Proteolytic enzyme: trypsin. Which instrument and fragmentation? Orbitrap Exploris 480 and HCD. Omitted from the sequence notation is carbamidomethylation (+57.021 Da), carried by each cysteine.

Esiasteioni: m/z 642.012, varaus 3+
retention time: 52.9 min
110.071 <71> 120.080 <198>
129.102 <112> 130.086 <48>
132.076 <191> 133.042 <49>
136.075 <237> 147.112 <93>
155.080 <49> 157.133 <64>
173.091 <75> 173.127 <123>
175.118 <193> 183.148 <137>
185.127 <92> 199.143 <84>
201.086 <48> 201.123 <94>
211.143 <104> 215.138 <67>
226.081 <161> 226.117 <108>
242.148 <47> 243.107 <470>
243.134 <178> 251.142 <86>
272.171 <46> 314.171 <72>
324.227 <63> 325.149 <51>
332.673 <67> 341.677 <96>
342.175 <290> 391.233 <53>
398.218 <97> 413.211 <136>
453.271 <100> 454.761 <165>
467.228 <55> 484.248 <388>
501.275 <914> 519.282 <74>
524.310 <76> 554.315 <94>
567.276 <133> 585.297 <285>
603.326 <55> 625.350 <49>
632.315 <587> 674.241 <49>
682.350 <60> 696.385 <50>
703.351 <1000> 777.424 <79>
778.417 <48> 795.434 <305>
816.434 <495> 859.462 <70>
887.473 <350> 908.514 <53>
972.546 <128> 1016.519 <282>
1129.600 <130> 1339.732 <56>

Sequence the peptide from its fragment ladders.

Precursor (3+) at m/z 642.012: neutral mass 1923.014 Da.

y ladder from the C-terminus, baseline water + proton = 19.018:
y1 175.118: +156.100 = R
y? 501.275: +326.157 = an open gap
y? 632.315: +131.040 = M
y? 703.351: +71.036 = A
y? 816.434: +113.083 = L/I
y? 887.473: +71.039 = A
y? 1016.519: +129.046 = E
y? 1129.600: +113.081 = L/I
y? 1339.732: +210.132 = a gap that may be L/I + P (this step gives no order)
Between the last y ion and the whole peptide (MH+): 584.29 = an open gap

b ions read from the N-terminal end; the starting point is a proton (1.007):
b2 243.107: +242.100 = a gap that may be N + Q (this step gives no order)
b3 342.175: +99.068 = V
b4 413.211: +71.036 = A
b5 484.248: +71.037 = A
b6 585.297: +101.049 = T
b7 682.350: +97.053 = P
b8 795.434: +113.084 = L/I
b9 908.514: +113.080 = L/I

What the steps support is {242.100}VAATPLLEALAM{326.157}R; they leave the rest open. Leu and Ile weigh the same, so both are written L.

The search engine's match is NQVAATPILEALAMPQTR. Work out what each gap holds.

NQ weighs 242.102, for the gap of 242.100.
PQT weighs 326.159, for the gap of 326.157.
Calculated mass 1923.025 Da; observed 1923.014 Da.

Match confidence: confident, 99%
Identified fragments: y6 at 703.351, y4 at 501.275, y5 at 632.315, y7 at 816.434, b2 at 243.107, b5 at 484.248, y8 at 887.473, b8 at 795.434, b3 at 342.175, b6 at 585.297, y9 at 1016.519, y1 at 175.118, int. LE at 243.134, b2-NH3 at 226.081, int. PI-CO at 183.148, b4 at 413.211, y10 at 1129.600, int. PQ at 226.117, int. PI at 211.143, int. PILE at 453.271, int. AL at 185.127, y4^2 at 251.142, b8-H2O at 777.424, int. AT at 173.091, int. LEA at 314.171, int. LE-CO at 215.138, int. AL-CO at 157.133, int. PIL at 324.227, b7 at 682.350, y12 at 1339.732, b9 at 908.514, b3-NH3 at 325.149, int. AT-H2O at 155.080, int. EA at 201.086, int. VAA at 242.148